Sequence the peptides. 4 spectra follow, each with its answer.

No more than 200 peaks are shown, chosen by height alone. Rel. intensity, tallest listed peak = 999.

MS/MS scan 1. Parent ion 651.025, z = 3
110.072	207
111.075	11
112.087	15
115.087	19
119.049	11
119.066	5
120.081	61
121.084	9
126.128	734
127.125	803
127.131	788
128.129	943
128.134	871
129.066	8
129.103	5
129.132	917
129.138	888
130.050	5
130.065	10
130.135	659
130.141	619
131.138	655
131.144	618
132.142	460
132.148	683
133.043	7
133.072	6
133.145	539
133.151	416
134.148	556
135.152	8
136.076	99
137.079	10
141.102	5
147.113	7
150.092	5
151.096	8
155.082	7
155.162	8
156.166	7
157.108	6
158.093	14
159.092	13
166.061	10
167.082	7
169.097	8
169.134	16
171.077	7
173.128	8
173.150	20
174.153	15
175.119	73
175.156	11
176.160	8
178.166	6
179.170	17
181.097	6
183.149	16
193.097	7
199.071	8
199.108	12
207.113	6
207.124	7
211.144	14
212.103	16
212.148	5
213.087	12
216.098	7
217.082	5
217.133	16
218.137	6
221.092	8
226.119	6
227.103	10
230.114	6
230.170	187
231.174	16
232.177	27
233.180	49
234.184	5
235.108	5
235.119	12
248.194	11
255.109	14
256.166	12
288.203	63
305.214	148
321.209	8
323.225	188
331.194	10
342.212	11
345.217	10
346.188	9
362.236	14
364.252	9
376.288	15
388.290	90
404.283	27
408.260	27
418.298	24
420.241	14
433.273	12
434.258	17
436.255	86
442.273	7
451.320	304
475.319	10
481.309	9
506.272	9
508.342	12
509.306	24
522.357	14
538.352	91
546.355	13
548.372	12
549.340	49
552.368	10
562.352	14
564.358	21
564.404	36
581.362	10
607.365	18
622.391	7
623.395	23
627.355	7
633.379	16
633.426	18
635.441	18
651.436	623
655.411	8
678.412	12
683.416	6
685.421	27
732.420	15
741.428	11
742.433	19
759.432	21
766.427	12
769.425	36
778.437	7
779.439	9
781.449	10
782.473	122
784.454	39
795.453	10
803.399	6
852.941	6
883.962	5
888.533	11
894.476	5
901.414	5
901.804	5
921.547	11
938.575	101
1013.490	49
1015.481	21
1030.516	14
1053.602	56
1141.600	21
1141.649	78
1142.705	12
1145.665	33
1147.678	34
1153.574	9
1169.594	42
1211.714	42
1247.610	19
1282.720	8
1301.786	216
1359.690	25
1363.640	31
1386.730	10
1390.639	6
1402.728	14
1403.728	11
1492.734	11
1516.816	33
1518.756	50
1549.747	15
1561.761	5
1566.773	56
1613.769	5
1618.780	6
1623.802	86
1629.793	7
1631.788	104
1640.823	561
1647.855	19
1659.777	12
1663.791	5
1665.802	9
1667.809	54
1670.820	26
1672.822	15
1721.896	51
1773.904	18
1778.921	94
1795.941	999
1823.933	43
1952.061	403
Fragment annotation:
451.320 → y1+
538.352 → y2+
685.421 → y3+
782.473 → y4+
938.575 → y5+
1053.602 → y6+
1402.728 → y9+
436.255 → b1+
549.340 → b2+
769.425 → b4+
1013.490 → b6+
1169.594 → b7+
921.547 → y5-NH3+
408.260 → a1+
741.428 → a4+
1141.600 → a7+
112.087 → imm(R-NH3)
120.081 → imm(F)
136.076 → imm(Y)
305.214 → intact tag
126.128 → reporter
127.125 → reporter
127.131 → reporter
128.129 → reporter
128.134 → reporter
129.132 → reporter
129.138 → reporter
130.135 → reporter
130.141 → reporter
131.138 → reporter
131.144 → reporter
132.142 → reporter
132.148 → reporter
133.145 → reporter
133.151 → reporter
134.148 → reporter
135.152 → reporter
121.084 → imm(F) 13C
137.079 → imm(Y) 13C
1403.728 → y9+ 13C
Peptide candidates:
1. [TMTpro]-MLGYEDRPFSK[TMTpro] 0.99
Modified residues: a TMTpro tag on the N-terminus and a TMTpro tag on K11
Order taken from the database: G3-Y4

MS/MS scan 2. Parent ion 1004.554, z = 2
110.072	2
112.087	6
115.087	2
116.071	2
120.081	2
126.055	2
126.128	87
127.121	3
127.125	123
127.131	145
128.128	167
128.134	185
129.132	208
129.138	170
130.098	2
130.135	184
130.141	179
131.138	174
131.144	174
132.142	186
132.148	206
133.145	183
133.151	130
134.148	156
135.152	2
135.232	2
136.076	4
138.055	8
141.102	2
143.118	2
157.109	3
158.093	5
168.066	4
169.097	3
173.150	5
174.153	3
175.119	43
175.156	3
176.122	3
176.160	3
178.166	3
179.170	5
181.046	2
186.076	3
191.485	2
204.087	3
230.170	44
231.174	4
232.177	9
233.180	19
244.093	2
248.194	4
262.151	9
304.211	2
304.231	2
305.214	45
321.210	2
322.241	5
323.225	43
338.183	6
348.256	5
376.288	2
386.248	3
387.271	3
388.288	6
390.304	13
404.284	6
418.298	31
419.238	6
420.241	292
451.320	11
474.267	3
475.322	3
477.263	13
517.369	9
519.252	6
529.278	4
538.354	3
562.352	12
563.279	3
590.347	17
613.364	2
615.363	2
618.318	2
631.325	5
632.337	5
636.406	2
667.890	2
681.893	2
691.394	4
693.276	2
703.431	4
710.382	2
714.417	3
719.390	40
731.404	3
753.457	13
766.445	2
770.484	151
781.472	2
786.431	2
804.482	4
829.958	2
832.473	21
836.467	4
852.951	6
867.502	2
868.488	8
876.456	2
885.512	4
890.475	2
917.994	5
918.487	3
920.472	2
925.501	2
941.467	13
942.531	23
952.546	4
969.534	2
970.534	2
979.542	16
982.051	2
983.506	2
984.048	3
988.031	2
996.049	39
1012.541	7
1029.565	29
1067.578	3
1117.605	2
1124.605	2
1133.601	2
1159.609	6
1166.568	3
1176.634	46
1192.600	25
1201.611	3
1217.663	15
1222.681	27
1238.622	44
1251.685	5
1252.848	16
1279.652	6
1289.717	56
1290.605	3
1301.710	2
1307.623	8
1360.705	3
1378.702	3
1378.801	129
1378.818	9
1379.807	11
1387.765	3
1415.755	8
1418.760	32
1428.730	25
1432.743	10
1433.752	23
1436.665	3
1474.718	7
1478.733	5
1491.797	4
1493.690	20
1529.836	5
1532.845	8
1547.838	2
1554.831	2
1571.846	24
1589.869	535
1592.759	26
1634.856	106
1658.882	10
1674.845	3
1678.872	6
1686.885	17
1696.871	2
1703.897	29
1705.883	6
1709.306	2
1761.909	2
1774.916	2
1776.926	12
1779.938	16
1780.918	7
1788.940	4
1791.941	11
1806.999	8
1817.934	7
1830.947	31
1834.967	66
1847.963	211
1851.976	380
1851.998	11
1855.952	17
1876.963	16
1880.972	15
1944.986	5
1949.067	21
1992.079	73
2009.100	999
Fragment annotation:
175.119 → y1+
338.183 → y2+
770.484 → y3+
885.512 → y4+
942.531 → y5+
1029.565 → y6+
1176.634 → y7+
1289.717 → y8+
1418.760 → y9+
420.241 → b1+
477.263 → b2+
590.347 → b3+
719.390 → b4+
832.473 → b5+
979.542 → b6+
1238.622 → b9+
157.109 → y1-H2O+
158.093 → y1-NH3+
753.457 → y3-NH3+
867.502 → y4-H2O+
868.488 → y4-NH3+
925.501 → y5-NH3+
1012.541 → y6-NH3+
1159.609 → y7-NH3+
1571.846 → y11-NH3+
562.352 → a3+
691.394 → a4+
804.482 → a5+
996.049 → p-NH3++
112.087 → imm(R-NH3)
120.081 → imm(F)
136.076 → imm(Y)
305.214 → intact tag
126.128 → reporter
127.121 → reporter
127.125 → reporter
127.131 → reporter
128.128 → reporter
128.134 → reporter
129.132 → reporter
129.138 → reporter
130.135 → reporter
130.141 → reporter
131.138 → reporter
131.144 → reporter
132.142 → reporter
132.148 → reporter
133.145 → reporter
133.151 → reporter
134.148 → reporter
135.152 → reporter
176.122 → y1+ 13C
Peptide candidates:
1. [TMTpro]-DGIEIFSGDK[TMTpro]YR 0.99
Modified residues: a TMTpro tag on the N-terminus and a TMTpro tag on K10
Order taken from the database: none

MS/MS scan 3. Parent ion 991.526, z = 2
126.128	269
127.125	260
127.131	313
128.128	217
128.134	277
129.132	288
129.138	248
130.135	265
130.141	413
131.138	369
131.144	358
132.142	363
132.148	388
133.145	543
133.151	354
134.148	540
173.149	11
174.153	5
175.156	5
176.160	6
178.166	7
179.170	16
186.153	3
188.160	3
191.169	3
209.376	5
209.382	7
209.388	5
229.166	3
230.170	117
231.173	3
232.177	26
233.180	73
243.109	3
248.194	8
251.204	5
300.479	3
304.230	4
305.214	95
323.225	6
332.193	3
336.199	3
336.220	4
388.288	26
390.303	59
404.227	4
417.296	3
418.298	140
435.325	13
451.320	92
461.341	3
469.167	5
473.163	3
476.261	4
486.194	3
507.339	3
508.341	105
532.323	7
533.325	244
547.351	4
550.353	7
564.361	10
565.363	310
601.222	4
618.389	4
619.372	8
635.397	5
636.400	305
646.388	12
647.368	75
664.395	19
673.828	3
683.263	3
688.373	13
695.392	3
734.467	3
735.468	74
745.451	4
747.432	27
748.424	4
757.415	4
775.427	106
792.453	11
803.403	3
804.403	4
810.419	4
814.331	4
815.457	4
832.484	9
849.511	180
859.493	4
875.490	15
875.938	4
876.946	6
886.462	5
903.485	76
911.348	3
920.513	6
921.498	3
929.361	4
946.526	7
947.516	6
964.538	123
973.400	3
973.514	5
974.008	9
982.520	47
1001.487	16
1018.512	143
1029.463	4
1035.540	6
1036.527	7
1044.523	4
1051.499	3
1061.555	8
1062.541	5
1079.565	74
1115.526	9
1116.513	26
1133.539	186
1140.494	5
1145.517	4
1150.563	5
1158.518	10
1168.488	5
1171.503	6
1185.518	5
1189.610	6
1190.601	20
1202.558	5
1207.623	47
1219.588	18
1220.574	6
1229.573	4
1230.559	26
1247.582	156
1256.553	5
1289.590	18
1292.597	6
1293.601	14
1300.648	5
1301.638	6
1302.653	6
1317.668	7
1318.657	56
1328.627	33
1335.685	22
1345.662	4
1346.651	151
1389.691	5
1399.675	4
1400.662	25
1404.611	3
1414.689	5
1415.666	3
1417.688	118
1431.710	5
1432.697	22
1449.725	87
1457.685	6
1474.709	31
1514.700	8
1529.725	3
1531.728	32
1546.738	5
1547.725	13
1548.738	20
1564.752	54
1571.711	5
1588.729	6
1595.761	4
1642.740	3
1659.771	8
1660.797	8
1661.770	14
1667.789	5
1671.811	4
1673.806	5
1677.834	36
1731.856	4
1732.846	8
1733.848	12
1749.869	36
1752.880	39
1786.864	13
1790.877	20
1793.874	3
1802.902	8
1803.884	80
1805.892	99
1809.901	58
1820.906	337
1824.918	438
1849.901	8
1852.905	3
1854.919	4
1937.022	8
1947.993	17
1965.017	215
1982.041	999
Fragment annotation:
451.320 → y1+
508.341 → y2+
565.363 → y3+
636.400 → y4+
735.468 → y5+
849.511 → y6+
964.538 → y7+
1079.565 → y8+
1207.623 → y9+
1335.685 → y10+
1449.725 → y11+
1564.752 → y12+
418.298 → b1+
533.325 → b2+
647.368 → b3+
775.427 → b4+
903.485 → b5+
1018.512 → b6+
1133.539 → b7+
1247.582 → b8+
1346.651 → b9+
1417.688 → b10+
1474.709 → b11+
1531.728 → b12+
547.351 → y3-H2O+
618.389 → y4-H2O+
832.484 → y6-NH3+
946.526 → y7-H2O+
947.516 → y7-NH3+
1061.555 → y8-H2O+
1062.541 → y8-NH3+
1189.610 → y9-H2O+
1190.601 → y9-NH3+
1317.668 → y10-H2O+
1318.657 → y10-NH3+
1431.710 → y11-H2O+
1432.697 → y11-NH3+
1546.738 → y12-H2O+
1547.725 → y12-NH3+
757.415 → b4-H2O+
886.462 → b5-NH3+
1001.487 → b6-NH3+
1115.526 → b7-H2O+
1116.513 → b7-NH3+
1229.573 → b8-H2O+
1230.559 → b8-NH3+
1399.675 → b10-H2O+
1400.662 → b10-NH3+
1457.685 → b11-NH3+
1514.700 → b12-NH3+
390.303 → a1+
619.372 → a3+
747.432 → a4+
875.490 → a5+
1219.588 → a8+
1389.691 → a10+
982.520 → p-H2O++
1982.041 → p+
243.109 → int(NQ)
473.163 → int(QDDN)
486.194 → int(DNQQ)
305.214 → intact tag
126.128 → reporter
127.125 → reporter
127.131 → reporter
128.128 → reporter
128.134 → reporter
129.132 → reporter
129.138 → reporter
130.135 → reporter
130.141 → reporter
131.138 → reporter
131.144 → reporter
132.142 → reporter
132.148 → reporter
133.145 → reporter
133.151 → reporter
134.148 → reporter
1548.738 → y12-NH3+ 13C
Peptide candidates:
1. [TMTpro]-LDNQQDDNVAGGK[TMTpro] 0.99
Modified residues: a TMTpro tag on the N-terminus and a TMTpro tag on K13
Order taken from the database: none

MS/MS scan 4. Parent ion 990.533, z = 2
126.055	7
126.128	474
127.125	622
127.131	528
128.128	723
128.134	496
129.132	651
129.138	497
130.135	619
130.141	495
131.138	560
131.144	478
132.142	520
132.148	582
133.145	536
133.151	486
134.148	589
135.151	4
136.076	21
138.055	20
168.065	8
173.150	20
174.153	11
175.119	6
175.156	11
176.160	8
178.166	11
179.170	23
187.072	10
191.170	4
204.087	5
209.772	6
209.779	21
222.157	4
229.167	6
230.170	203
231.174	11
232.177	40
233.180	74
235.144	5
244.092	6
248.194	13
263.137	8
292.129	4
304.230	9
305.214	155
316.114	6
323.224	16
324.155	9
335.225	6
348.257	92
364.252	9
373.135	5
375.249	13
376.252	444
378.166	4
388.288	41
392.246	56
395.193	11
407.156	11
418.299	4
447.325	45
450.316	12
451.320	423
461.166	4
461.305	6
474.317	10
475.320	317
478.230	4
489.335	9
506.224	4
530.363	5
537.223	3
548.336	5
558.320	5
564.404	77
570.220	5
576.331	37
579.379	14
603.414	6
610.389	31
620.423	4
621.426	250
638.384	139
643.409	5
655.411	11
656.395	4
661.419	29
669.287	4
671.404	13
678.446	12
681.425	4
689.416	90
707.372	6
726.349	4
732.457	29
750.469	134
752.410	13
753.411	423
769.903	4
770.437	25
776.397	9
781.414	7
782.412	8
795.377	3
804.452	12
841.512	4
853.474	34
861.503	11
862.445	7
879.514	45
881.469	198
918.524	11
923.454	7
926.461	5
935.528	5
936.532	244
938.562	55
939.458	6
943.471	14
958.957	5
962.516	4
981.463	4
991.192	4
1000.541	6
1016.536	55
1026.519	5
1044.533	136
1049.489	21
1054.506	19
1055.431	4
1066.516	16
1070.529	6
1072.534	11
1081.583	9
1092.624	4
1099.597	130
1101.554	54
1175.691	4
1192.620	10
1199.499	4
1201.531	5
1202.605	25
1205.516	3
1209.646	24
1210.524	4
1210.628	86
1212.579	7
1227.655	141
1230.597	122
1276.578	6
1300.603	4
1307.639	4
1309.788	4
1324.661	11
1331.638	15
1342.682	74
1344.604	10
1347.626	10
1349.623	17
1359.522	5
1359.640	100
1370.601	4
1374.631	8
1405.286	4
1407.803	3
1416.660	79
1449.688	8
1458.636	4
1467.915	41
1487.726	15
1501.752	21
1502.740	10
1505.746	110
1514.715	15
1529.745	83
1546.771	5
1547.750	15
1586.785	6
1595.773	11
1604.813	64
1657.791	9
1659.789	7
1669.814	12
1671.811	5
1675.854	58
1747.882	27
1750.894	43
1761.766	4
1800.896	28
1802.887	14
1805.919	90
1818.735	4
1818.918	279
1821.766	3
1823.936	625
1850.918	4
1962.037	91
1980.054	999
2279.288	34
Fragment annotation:
451.320 → y1+
564.404 → y2+
621.426 → y3+
750.469 → y4+
879.514 → y5+
936.532 → y6+
1099.597 → y7+
1227.655 → y8+
1342.682 → y9+
1505.746 → y10+
1604.813 → y11+
376.252 → b1+
475.320 → b2+
638.384 → b3+
753.411 → b4+
881.469 → b5+
1044.533 → b6+
1101.554 → b7+
1230.597 → b8+
1359.640 → b9+
1416.660 → b10+
1529.745 → b11+
603.414 → y3-H2O+
732.457 → y4-H2O+
861.503 → y5-H2O+
918.524 → y6-H2O+
1081.583 → y7-H2O+
1209.646 → y8-H2O+
1210.628 → y8-NH3+
1324.661 → y9-H2O+
1487.726 → y10-H2O+
1026.519 → b6-H2O+
1212.579 → b8-H2O+
348.257 → a1+
447.325 → a2+
610.389 → a3+
853.474 → a5+
1016.536 → a6+
1202.605 → a8+
1331.638 → a9+
1501.752 → a11+
1980.054 → p+
187.072 → int(GE)
235.144 → int(VY-CO)
244.092 → int(DQ)
263.137 → int(VY)
292.129 → int(QY)
316.114 → int(GEE)
373.135 → int(GEEG)
378.166 → int(VYD)
407.156 → int(YDQ)
506.224 → int(VYDQ)
570.220 → int(YDQY)
136.076 → imm(Y)
305.214 → intact tag
126.128 → reporter
127.125 → reporter
127.131 → reporter
128.128 → reporter
128.134 → reporter
129.132 → reporter
129.138 → reporter
130.135 → reporter
130.141 → reporter
131.138 → reporter
131.144 → reporter
132.142 → reporter
132.148 → reporter
133.145 → reporter
133.151 → reporter
134.148 → reporter
135.151 → reporter
Peptide candidates:
1. [TMTpro]-AVYDQYGEEGLK[TMTpro] 0.99
Modified residues: a TMTpro tag on the N-terminus and a TMTpro tag on K12
Order taken from the database: none

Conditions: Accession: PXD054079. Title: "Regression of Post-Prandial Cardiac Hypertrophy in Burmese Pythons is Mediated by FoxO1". The sample originates from Python bivittatus. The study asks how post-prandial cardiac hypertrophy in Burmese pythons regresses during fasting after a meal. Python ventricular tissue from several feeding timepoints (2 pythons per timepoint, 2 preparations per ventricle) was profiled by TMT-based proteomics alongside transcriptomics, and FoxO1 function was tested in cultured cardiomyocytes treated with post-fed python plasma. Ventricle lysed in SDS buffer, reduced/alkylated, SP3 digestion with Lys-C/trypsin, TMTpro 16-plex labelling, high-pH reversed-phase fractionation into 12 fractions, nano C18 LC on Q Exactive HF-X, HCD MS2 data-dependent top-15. Digest: trypsin. MS/MS acquired on Q Exactive HF-X. Charge deconvolution was applied to those fragments whose charge was readable.